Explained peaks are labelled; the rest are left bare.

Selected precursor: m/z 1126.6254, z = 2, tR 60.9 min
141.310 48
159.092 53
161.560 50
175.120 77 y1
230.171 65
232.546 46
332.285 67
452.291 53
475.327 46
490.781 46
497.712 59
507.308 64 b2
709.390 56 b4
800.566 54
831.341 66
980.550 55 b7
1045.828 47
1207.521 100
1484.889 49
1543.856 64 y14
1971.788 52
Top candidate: [TMTpro]-TTMAGLTMEELIQLVAAR
Probability correct: 0.60
Alternatives: anything else, 0.40
Observed mass: 2251.236 Da

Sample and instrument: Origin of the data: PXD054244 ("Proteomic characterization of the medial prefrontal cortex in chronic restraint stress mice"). Species: Mus musculus. The digestion used trypsin. For these measurements the instrument was Orbitrap Fusion Lumos.